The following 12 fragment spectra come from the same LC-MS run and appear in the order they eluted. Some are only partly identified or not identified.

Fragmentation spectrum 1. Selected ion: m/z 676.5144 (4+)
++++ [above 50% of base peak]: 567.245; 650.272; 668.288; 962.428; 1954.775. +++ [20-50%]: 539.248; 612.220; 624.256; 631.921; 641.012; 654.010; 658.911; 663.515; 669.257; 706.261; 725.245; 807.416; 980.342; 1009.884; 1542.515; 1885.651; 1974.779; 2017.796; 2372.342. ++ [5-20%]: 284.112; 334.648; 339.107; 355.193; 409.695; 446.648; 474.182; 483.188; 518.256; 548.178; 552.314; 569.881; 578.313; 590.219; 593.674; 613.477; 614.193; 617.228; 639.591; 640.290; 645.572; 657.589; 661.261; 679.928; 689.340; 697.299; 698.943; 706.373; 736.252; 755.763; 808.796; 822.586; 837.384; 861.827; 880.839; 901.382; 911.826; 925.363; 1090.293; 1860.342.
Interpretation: unassigned

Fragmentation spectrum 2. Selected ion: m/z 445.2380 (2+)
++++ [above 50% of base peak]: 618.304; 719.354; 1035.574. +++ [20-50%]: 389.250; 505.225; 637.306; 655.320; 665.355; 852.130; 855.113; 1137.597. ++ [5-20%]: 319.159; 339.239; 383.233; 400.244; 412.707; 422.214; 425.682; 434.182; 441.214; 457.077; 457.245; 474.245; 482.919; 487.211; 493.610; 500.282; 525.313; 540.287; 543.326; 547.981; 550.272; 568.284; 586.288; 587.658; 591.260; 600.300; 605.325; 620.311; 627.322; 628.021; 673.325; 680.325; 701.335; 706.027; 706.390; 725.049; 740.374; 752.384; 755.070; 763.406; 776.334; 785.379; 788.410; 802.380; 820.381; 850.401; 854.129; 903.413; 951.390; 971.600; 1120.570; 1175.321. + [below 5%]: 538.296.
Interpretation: GITLADGDK 90%
Mods: none; Mass error: +6.9 ppm; Matched intensity: 28%; Bond coverage: 5 of 8; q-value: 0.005; Order not fixed by the main ion series: G1-I2, G7-K9
Marked peaks: 719.354 -> y7+ | 618.304 -> y6+ | 505.225 -> y5+ | 319.159 -> y3+ | 434.182 -> y4+ | 701.335 -> y7-H2O+ | 600.300 -> y6-H2O+ | 487.211 -> y5-H2O+

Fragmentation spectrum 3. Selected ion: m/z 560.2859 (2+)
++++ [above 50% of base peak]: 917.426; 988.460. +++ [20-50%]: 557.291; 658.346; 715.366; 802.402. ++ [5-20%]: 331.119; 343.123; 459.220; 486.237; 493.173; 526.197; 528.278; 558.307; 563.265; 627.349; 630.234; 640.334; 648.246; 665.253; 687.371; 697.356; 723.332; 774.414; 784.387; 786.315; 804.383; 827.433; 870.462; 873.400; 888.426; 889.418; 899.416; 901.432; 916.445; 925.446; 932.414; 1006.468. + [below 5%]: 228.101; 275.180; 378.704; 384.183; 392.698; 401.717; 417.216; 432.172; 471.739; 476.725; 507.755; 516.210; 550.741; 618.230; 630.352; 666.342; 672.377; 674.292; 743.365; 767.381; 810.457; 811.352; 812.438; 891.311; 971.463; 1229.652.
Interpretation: no confident match

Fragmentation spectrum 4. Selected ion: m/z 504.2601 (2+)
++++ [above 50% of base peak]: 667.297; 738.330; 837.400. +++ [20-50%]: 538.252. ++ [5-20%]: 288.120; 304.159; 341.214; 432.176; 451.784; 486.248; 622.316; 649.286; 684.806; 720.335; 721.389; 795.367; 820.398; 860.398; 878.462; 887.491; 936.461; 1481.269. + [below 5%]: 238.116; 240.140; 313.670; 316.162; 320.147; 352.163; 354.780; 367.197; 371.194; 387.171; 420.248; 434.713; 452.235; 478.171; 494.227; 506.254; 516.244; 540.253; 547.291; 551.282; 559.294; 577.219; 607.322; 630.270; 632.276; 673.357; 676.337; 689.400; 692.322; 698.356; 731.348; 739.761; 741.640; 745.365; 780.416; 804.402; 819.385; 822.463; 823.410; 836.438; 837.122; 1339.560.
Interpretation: no confident match

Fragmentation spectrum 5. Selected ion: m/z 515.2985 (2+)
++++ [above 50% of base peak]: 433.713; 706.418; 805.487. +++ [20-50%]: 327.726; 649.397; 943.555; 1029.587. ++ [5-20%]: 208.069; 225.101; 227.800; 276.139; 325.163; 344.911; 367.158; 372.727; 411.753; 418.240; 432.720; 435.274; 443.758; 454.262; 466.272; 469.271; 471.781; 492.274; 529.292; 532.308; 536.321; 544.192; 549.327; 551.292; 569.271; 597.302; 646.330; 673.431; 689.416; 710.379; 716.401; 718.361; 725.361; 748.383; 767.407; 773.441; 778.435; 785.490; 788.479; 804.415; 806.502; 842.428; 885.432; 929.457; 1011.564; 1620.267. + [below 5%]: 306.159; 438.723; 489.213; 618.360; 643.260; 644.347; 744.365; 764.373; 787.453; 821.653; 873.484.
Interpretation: unassigned

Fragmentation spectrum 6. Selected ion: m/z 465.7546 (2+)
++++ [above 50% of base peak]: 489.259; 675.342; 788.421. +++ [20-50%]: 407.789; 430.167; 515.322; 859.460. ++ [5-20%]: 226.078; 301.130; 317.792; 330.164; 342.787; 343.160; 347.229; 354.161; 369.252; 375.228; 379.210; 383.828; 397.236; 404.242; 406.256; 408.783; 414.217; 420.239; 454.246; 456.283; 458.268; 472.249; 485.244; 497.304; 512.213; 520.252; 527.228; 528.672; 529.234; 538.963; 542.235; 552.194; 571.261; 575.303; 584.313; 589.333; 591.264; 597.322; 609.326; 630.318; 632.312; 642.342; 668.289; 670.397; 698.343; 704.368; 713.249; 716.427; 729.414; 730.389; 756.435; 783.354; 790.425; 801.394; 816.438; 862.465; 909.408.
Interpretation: AALWNEVK 90%
Mods: none; Mass error: -2.6 ppm; Matched intensity: 37%; Bond coverage: 5 of 7; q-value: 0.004; Order not fixed by the main ion series: E6-K8
Marked peaks: 788.421 -> y6+ | 675.342 -> y5+ | 489.259 -> y4+ | 859.460 -> y7+ | 430.167 -> internal WNE | 668.289 -> b6-NH3+ | 529.234 -> internal WNEV | 375.228 -> y3+ | 485.244 -> internal ALWN | 343.160 -> internal NEV

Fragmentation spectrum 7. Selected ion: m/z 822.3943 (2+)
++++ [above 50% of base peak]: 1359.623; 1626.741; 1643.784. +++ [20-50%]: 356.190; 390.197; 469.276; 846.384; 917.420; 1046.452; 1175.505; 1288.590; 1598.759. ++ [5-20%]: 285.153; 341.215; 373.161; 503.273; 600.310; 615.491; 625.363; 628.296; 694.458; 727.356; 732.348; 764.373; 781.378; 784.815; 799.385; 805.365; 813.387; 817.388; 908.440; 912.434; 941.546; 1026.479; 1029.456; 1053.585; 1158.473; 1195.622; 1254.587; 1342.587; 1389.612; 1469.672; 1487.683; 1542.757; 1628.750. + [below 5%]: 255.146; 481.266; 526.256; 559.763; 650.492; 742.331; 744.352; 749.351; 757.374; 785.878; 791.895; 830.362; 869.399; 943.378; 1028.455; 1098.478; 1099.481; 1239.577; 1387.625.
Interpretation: no confident match

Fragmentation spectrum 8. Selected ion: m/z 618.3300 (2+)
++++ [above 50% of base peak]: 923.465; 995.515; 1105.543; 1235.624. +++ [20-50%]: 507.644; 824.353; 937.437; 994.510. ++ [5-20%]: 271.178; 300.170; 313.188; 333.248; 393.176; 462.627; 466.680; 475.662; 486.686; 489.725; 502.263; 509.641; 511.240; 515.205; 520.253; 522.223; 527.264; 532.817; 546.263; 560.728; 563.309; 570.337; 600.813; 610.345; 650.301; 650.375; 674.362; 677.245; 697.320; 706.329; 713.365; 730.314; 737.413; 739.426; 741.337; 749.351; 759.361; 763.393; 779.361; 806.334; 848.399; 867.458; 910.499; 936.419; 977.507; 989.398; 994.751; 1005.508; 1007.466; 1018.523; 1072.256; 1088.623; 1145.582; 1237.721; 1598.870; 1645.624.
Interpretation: LQAGESFATLAK 75%
Marked peaks: 1105.543 -> y11-NH3+ | 923.465 -> y9+ | 994.510 -> y10+ | 737.413 -> y7+ | 650.375 -> y6+ | 1018.523 -> b10+ | 313.188 -> b3+ | 977.507 -> y10-NH3+

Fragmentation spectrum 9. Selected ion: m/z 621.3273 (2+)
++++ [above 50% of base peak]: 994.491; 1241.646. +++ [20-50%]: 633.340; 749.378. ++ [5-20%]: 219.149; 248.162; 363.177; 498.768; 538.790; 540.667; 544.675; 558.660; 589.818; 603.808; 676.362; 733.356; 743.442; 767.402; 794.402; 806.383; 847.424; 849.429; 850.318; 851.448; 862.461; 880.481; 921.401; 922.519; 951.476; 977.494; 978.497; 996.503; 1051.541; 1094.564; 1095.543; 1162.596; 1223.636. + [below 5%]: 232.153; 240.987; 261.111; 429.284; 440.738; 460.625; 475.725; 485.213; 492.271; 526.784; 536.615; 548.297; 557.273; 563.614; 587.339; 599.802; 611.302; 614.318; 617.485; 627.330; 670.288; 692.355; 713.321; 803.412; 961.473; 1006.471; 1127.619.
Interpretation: FVDLRFTDTK 85%
Mods: none; Mass error: -4.1 ppm; Matched intensity: 47%; Bond coverage: 6 of 9; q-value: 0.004; Order not fixed by the main ion series: V2-D3, F6-D8
Marked peaks: 1241.646 -> parent+ | 994.491 -> b8+ | 978.497 -> y8-NH3+ | 977.494 -> y8-H2O+ | 1095.543 -> b9+ | 767.402 -> y6+ | 248.162 -> y2+ | 880.481 -> y7+ | 1094.564 -> y9+ | 219.149 -> a2+ | 862.461 -> b7-NH3+ | 538.790 -> y9-H2O++ | 614.318 -> b5-NH3+ | 611.302 -> y5+

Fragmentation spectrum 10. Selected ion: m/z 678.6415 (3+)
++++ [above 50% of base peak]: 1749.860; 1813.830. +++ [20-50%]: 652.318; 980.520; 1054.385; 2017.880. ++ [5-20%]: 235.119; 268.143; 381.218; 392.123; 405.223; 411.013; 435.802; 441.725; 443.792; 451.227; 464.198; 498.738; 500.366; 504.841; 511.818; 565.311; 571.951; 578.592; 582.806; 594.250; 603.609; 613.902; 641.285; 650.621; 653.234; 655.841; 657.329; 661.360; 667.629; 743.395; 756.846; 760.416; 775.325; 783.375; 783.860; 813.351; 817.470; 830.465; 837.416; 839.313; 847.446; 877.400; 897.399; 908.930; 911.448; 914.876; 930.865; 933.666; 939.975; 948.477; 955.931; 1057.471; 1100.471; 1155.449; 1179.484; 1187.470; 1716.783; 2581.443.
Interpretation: not identified

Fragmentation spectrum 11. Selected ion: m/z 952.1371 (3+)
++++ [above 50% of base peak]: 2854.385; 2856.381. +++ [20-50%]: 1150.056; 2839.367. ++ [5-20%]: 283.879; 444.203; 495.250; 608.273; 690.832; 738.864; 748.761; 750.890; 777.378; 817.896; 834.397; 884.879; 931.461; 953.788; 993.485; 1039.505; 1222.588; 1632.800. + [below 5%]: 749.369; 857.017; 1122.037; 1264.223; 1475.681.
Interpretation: LSQDIGYGIRM[+15.9949]EPGVQTC[+57.0215]EETLTLK 90%
Mods: oxidation on M11 and carbamidomethylation on C18; Mass error: +0.2 ppm; Matched intensity: 38%; Bond coverage: 6 of 24; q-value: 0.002; Order not fixed by the main ion series: L1-D4, I5-Y7, I9-P13, G14-V15, Q16-T17, C18-K25
Marked peaks: 2854.385 -> parent+ | 738.864 -> b13++ | 1039.505 -> y18++ | 444.203 -> b4+ | 834.397 -> b8+ | 1222.588 -> y10+ | 993.485 -> y8+ | 931.461 -> b17++ | 777.378 -> b7+ | 1632.800 -> b15+

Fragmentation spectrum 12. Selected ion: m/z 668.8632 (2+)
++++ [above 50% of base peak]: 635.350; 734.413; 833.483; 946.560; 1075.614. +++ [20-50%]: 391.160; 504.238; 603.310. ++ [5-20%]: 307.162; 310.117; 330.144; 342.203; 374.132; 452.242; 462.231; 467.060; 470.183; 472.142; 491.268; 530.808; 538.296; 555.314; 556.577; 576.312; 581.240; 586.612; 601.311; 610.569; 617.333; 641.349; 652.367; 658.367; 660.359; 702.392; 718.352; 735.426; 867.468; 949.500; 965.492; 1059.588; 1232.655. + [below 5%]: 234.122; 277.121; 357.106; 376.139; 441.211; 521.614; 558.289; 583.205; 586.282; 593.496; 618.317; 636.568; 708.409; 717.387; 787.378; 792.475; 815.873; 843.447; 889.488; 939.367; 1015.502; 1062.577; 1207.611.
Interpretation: none found

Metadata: For digestion, trypsin was used. What were the spectra measured on? timsTOF Pro.